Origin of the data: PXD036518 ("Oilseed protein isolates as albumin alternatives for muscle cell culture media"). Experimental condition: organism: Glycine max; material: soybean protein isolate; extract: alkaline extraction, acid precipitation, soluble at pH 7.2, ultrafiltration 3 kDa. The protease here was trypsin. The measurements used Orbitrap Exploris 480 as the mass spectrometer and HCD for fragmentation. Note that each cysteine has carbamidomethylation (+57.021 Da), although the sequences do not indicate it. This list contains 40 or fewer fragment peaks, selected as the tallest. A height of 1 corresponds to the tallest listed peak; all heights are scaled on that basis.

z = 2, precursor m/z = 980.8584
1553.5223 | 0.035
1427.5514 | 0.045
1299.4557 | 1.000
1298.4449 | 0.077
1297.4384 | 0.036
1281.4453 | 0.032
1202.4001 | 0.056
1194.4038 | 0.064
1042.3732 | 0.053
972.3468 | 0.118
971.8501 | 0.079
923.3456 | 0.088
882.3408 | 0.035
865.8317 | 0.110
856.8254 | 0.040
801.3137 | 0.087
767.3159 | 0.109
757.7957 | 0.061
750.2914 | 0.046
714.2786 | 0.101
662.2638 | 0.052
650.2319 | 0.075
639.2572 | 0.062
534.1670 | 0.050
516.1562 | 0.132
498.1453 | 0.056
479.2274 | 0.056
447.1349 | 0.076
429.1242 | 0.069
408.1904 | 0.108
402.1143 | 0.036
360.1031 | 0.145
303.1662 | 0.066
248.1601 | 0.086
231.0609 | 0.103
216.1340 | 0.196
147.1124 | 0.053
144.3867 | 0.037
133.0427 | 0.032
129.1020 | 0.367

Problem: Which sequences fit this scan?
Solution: DDESSKPCCDQCACTK
Probability: 0.99

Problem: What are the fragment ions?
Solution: y1-H2O = 129.1020 | Imm-C(cam) = 133.0427 | y1 = 147.1124 | int. SK = 216.1340 | b2 = 231.0609 | y2 = 248.1601 | int. SSK = 303.1662 | b3 = 360.1031 | y3 = 408.1904 | b4-H2O = 429.1242 | b4 = 447.1349 | y4 = 479.2274 | b5-H2O = 516.1562 | b5 = 534.1670 | y5 = 639.2572 | y10++ = 650.2319 | b6 = 662.2638 | y11++ = 714.2786 | y6-NH3 = 750.2914 | y12++ = 757.7957 | y6 = 767.3159 | y13++ = 801.3137 | y14-H2O++ = 856.8254 | y14++ = 865.8317 | y7 = 882.3408 | y15++ = 923.3456 | parent-H2O++ = 971.8501 | parent-NH3++ = 972.3468 | y8 = 1042.3732 | b10 = 1194.4038 | y9 = 1202.4001 | y10-H2O = 1281.4453 | y10 = 1299.4557 | y11 = 1427.5514 | b13 = 1553.5223

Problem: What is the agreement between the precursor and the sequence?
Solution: Error in ppm: -2.3 (calculated m/z 980.8606).